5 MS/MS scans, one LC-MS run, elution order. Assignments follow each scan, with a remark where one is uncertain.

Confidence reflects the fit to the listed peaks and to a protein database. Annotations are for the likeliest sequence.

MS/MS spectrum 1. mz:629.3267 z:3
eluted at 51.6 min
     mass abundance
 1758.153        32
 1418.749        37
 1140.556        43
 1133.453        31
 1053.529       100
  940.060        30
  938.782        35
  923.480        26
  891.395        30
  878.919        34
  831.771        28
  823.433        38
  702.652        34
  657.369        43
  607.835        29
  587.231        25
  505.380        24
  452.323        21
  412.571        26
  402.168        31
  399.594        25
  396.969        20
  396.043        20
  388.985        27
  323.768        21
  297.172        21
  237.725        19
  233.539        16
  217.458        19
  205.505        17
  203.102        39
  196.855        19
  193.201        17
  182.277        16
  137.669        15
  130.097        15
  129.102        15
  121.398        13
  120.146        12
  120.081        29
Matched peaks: none
Peptide call: unassigned

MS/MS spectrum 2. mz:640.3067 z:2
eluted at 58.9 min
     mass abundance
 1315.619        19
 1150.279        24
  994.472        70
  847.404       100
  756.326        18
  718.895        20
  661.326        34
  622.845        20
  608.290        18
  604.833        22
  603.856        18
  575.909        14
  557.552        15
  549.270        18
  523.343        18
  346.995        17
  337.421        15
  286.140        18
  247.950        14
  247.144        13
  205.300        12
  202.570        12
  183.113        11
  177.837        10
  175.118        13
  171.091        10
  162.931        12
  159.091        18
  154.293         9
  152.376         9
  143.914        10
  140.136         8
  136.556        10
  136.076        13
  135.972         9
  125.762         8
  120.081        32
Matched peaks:
175.118,y1
661.326,y6
847.404,y7
994.472,y8
286.140,b3
120.081,immonium F
159.091,immonium W
Peptide call: ADVFWNSEVGR
Estimated confidence: 80%
Next best: anything else (20%)

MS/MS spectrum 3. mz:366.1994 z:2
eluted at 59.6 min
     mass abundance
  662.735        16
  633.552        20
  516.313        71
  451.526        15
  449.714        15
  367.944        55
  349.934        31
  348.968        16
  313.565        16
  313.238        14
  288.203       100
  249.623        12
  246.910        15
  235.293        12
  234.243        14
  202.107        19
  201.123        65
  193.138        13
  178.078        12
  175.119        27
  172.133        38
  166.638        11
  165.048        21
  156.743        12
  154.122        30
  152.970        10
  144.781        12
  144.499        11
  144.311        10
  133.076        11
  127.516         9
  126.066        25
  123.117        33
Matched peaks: none
Peptide call: unassigned

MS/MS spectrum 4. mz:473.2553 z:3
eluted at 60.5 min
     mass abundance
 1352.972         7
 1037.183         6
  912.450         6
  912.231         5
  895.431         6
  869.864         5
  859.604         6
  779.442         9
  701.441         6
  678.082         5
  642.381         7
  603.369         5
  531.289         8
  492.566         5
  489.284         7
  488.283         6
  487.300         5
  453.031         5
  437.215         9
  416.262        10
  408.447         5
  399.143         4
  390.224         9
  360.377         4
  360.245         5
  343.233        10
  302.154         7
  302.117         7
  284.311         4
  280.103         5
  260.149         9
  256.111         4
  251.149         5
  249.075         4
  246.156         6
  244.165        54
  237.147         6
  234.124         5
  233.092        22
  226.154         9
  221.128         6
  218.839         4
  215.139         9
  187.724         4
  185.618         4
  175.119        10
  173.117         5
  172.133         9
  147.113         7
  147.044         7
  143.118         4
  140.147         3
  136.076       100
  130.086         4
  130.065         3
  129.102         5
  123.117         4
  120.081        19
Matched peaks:
147.113,y1
244.165,y2
343.233,y3
642.381,y6
779.442,y7
390.224,y7++
129.102,y1-H2O
130.086,y1-NH3
226.154,y2-H2O
488.283,y9-H2O++
215.139,internal-TL
251.149,internal-LH
437.215,internal-HALD
120.081,immonium F
136.076,immonium Y
Peptide call: YNFTLHALDVPK
Estimated confidence: 85%
Next best: anything else (15%)
Mods: none

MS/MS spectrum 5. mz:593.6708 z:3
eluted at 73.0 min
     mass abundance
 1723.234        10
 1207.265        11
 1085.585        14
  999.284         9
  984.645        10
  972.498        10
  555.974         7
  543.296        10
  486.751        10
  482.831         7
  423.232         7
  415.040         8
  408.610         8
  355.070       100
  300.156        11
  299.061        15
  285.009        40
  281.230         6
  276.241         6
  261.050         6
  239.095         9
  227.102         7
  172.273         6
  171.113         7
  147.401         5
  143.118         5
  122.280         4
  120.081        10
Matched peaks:
423.232,y3
972.498,y9
486.751,y9++
1085.585,y10
543.296,y10++
555.974,y16+++
120.081,immonium F
Peptide call: LPEALAVLGAQHGVTFR
Estimated confidence: 60%
Next best: anything else (40%)

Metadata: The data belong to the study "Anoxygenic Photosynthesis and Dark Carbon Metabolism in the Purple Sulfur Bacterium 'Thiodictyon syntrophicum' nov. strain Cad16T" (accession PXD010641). Source species: Candidatus Thiodictyon syntrophicum str. Cad16. Purple sulfur bacterium str. Cad16T cultures were incubated in dialysis bags in the Lake Cadagno chemocline for three months. Samples were taken during day (light) and night (dark) to compare the proteome by label-free quantitative proteomics. Cell pellets lysed in sodium deoxycholate, sonicated, digested with iST kit; nanoLC C18 column, Q Exactive DDA, label-free quantification with MaxQuant. Proteolytic enzyme: trypsin. Fragmentation by HCD; spectra measured on Q Exactive.